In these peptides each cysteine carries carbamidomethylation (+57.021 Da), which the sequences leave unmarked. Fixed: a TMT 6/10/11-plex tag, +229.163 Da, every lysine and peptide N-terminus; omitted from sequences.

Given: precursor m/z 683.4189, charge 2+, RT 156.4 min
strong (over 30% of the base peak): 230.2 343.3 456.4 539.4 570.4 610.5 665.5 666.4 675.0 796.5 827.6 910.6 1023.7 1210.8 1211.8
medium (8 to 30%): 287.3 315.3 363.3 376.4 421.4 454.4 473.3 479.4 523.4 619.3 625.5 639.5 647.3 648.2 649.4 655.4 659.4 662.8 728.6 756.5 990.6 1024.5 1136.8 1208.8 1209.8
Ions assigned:
  376.4 y1 +K
  539.4 y2 +Y
  610.5 y3 +A
  796.5 y4 +W
  910.6 y5 +N
  1023.7 y6 +L
  343.3 b1 +L
  456.4 b2 +L
  570.4 b3 +N
  756.5 b4 +W
  827.6 b5 +A
  990.6 b6 +Y
  315.3 a1
  728.6 a4
  1024.5 y6 isotope
ID: LLNWAYK
How sure: 0.99
Next best: n/a
Mods: only the fixed ones; Matched intensity: 44%; Bonds covered: 6 of 6; Protein: STEAP1 protein (Steap1, Q9CWR7); Residues: 192-198; Precursor neutral mass: 1364.823 Da

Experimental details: The sample is from Mus musculus. Recorded for this sample: strain: NIH3T3; material: cell lysate; extract: biotinylated 20(S)-hydroxycholesterol probe pulldown; method: TMT10plex labelling, real-time search. Digestion: trypsin. Ion dissociation was performed by CID. Low-resolution MS/MS; allow 0.5 m/z on fragment masses.